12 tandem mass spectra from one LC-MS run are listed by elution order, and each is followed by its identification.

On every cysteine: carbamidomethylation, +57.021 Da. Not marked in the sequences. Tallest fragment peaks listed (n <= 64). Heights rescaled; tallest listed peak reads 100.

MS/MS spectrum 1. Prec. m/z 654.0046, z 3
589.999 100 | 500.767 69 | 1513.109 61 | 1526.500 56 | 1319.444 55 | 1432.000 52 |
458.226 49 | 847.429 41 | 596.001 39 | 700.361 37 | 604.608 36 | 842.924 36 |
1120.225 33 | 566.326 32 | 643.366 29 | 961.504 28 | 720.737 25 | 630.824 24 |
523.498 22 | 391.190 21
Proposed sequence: FKDKESHQIFLEPEGR
Confidence: highly likely
Theoretical neutral mass: 1958.9850 Da
Explained intensity: 19%
Labelled peaks: 391.19 = b3, 630.82 = b10++, 700.36 = y6, 842.92 = y14++, 847.43 = y7

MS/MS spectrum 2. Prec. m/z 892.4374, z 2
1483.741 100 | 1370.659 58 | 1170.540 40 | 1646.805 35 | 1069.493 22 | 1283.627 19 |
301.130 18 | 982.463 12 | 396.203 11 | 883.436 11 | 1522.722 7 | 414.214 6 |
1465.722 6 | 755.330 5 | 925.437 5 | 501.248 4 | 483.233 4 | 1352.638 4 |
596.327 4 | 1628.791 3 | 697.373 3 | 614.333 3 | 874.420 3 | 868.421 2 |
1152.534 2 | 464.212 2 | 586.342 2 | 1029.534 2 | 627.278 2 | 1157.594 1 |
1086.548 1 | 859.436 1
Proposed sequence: HYLSLTSGGLGAYSDSR
Confidence: almost certain
Theoretical neutral mass: 1782.8537 Da
Explained intensity: 99%
Labelled peaks: 301.13 = b2, 396.20 = b3-H2O, 414.21 = b3, 464.21 = y4, 483.23 = b4-H2O, 501.25 = b4, 596.33 = b5-H2O, 614.33 = b5, 627.28 = y5, 697.37 = b6-H2O, 755.33 = y7, 859.44 = b8, 868.42 = y8, 883.44 = prec-H2O++, 925.44 = y9, 982.46 = y10, 1029.53 = b10, 1069.49 = y11, 1152.53 = y12-H2O, 1157.59 = b12, 1170.54 = y12, 1283.63 = y13, 1352.64 = y14-H2O, 1370.66 = y14, 1465.72 = y15-H2O, 1483.74 = y15, 1522.72 = b15, 1628.79 = y16-H2O, 1646.81 = y16

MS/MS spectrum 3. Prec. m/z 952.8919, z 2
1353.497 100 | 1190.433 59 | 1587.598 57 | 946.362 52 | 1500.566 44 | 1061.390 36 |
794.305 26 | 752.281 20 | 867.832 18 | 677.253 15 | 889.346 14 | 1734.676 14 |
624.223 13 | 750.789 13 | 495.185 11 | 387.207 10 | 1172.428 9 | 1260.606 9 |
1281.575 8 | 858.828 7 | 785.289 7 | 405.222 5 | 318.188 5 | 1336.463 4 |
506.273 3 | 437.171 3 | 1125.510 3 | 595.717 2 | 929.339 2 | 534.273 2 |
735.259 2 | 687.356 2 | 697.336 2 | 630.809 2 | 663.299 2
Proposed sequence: GLFSFYEDGHQECCR
Confidence: almost certain
Theoretical neutral mass: 1903.7618 Da
Explained intensity: 93%
Labelled peaks: 387.21 = b4-H2O, 495.19 = y3, 534.27 = b5-H2O, 595.72 = y9++, 624.22 = y4, 677.25 = y10++, 697.34 = b6-H2O, 735.26 = y5-NH3, 750.79 = y11++, 752.28 = y5, 785.29 = y12-H2O++, 794.31 = y12++, 858.83 = y13-H2O++, 867.83 = y13++, 889.35 = y6, 929.34 = y7-NH3, 946.36 = y7, 1061.39 = y8, 1172.43 = y9-H2O, 1190.43 = y9, 1336.46 = y10-NH3, 1353.50 = y10, 1500.57 = y11, 1587.60 = y12, 1734.68 = y13

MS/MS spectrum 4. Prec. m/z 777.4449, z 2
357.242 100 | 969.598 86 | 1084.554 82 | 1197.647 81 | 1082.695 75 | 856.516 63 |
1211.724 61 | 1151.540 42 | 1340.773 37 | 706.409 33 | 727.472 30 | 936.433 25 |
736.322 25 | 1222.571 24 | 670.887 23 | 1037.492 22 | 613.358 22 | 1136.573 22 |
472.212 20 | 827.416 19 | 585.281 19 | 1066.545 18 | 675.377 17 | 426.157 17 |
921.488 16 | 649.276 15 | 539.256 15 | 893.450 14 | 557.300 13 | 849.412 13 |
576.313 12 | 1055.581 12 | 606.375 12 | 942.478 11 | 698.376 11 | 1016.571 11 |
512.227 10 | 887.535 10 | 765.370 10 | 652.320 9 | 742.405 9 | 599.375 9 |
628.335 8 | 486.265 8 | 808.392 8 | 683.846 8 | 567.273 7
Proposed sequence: AAAEELLEKEIPLK
Confidence: almost certain
Theoretical neutral mass: 1552.8712 Da
Explained intensity: 56%
Labelled peaks: 472.21 = b5, 567.27 = b6-H2O, 585.28 = b6, 599.38 = y5, 606.38 = y10++, 670.89 = y11++, 698.38 = b7, 706.41 = y12++, 727.47 = y6, 827.42 = b8, 856.52 = y7, 969.60 = y8, 1066.55 = b10-H2O, 1082.70 = y9, 1084.55 = b10, 1197.65 = b11, 1211.72 = y10, 1340.77 = y11

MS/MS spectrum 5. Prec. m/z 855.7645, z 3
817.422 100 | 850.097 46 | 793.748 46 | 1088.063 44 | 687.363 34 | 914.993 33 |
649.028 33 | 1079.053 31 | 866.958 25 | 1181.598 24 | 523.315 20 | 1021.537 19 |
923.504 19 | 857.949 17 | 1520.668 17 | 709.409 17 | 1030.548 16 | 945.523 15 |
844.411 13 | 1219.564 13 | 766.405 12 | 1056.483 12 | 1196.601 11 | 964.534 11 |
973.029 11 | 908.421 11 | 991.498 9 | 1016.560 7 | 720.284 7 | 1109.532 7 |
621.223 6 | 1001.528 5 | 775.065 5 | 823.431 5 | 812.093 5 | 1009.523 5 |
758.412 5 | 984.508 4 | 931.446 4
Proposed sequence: DAGFDDVIAEDRTDQFVQVLRR
Confidence: highly likely
Theoretical neutral mass: 2564.2619 Da
Explained intensity: 65%
Labelled peaks: 523.32 = y8++, 621.22 = b6, 709.41 = y11++, 720.28 = b7, 758.41 = y12-NH3++, 817.42 = y21+++, 850.10 = prec-NH3+++, 857.95 = y14-H2O++, 866.96 = y14++, 914.99 = y15-NH3++, 923.50 = y15++, 964.53 = y16-NH3++, 973.03 = y16++, 1021.54 = y17-H2O++, 1030.55 = y17++, 1079.05 = y18-H2O++, 1088.06 = y18++, 1109.53 = b20-NH3++, 1181.60 = y20-NH3++, 1520.67 = b14

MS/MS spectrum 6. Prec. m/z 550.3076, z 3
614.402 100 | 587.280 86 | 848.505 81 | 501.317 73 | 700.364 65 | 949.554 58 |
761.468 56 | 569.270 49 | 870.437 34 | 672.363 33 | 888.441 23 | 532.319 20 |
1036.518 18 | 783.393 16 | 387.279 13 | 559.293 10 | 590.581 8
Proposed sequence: RDVESLTSFLNLVR
Confidence: highly likely
Theoretical neutral mass: 1647.8944 Da
Explained intensity: 86%
Labelled peaks: 501.32 = y4, 569.27 = b5-H2O, 587.28 = b5, 614.40 = y5, 700.36 = b6, 761.47 = y6, 783.39 = b7-H2O, 848.51 = y7, 870.44 = b8-H2O, 888.44 = b8, 949.55 = y8

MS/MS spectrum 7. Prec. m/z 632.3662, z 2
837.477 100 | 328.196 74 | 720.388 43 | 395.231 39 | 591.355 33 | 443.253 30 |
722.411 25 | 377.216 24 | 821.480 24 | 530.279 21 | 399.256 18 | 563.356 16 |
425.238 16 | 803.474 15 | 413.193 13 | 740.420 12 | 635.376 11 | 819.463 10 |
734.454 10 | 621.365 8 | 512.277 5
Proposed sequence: LVDVPPLSPVEV
Confidence: highly likely
Theoretical neutral mass: 1262.7122 Da
Explained intensity: 64%
Labelled peaks: 395.23 = int. PPLS, 425.24 = y4-H2O, 443.25 = y4, 512.28 = y5-H2O, 530.28 = y5, 591.36 = int. PPLSPV, 621.37 = b6, 722.41 = y7-H2O, 734.45 = b7, 740.42 = y7, 803.47 = b8-H2O, 819.46 = y8-H2O, 821.48 = b8, 837.48 = y8

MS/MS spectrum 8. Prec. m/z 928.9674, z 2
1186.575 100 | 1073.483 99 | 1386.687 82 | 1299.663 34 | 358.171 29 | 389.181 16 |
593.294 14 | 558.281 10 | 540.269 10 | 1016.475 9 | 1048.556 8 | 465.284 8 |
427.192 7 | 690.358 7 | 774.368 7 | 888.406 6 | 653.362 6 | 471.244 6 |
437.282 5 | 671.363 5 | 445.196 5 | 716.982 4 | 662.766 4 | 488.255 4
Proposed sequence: IEDISIIGQNFMTGYR
Confidence: highly likely
Theoretical neutral mass: 1855.9138 Da
Explained intensity: 78%
Labelled peaks: 445.20 = int. EDIS, 471.24 = b4, 540.27 = b5-H2O, 558.28 = b5, 653.36 = b6-H2O, 671.36 = b6, 774.37 = y6, 888.41 = y7, 1016.48 = y8, 1073.48 = y9, 1186.58 = y10, 1299.66 = y11, 1386.69 = y12

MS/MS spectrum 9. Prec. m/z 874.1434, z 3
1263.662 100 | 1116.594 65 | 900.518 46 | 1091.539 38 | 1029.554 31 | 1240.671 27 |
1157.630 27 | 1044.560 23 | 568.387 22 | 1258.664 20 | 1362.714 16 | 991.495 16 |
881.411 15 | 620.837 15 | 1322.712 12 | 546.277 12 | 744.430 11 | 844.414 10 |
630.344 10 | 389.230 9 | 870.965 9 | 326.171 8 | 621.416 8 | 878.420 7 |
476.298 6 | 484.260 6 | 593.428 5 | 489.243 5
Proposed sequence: KAGVLVGTGM(ox)GGLTVFSEGVQNLIEK
Confidence: highly likely
Theoretical neutral mass: 2619.3942 Da
Explained intensity: 70%
Labelled peaks: 568.39 = b6, 620.84 = b14-H2O++, 744.43 = y6, 900.52 = y8, 1029.55 = y9, 1044.56 = b12, 1116.59 = y10, 1157.63 = b13, 1240.67 = b14-H2O, 1258.66 = b14, 1263.66 = y11, 1362.71 = y12

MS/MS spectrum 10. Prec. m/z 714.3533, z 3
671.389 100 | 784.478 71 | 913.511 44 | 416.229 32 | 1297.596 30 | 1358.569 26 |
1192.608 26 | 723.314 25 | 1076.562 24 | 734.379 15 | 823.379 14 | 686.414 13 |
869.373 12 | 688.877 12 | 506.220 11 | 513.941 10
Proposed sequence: FCSQSIVQDYELLAASGPR
Confidence: highly likely
Theoretical neutral mass: 2140.0259 Da
Explained intensity: 64%
Labelled peaks: 416.23 = y4, 671.39 = y7, 723.31 = b6, 784.48 = y8, 913.51 = y9, 1076.56 = y10

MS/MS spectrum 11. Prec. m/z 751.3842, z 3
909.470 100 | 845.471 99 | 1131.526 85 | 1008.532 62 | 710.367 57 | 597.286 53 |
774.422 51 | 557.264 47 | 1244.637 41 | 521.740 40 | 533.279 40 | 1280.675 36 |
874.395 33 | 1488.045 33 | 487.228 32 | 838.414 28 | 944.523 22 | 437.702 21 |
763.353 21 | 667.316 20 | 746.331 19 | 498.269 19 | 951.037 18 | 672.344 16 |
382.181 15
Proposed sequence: DSGKTEQQVSALVAQIFQM(ox)R
Confidence: highly likely
Theoretical neutral mass: 2251.1267 Da
Explained intensity: 64%
Labelled peaks: 437.70 = b8++, 487.23 = b9++, 521.74 = b10-H2O++, 557.26 = b11-H2O++, 597.29 = y4, 672.34 = b13++, 710.37 = y5, 746.33 = b7, 774.42 = y6-CH4SO, 838.41 = y6, 874.40 = b8, 909.47 = y7, 1008.53 = y8, 1131.53 = b11

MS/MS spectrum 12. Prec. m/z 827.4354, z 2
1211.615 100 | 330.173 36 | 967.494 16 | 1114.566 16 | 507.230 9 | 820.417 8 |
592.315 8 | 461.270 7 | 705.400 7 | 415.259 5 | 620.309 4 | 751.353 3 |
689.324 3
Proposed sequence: LTDLPFFDLMSIGGK
Confidence: almost certain
Theoretical neutral mass: 1652.8484 Da
Explained intensity: 80%
Labelled peaks: 461.27 = y5, 507.23 = int. FDLM, 592.32 = y6, 620.31 = int. PFFDL, 705.40 = y7, 751.35 = int. PFFDLM, 820.42 = y8, 967.49 = y9, 1114.57 = y10, 1211.62 = y11

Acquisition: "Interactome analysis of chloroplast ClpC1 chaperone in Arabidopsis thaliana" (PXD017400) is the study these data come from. Species: Arabidopsis thaliana. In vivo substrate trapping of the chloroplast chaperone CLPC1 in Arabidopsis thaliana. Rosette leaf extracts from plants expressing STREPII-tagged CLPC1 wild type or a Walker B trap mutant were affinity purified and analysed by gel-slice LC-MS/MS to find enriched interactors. Sample details: material: rosette leaf, StrepTactin affinity eluate. Proteins were subjected to digestion with trypsin. Data acquired on Q Exactive.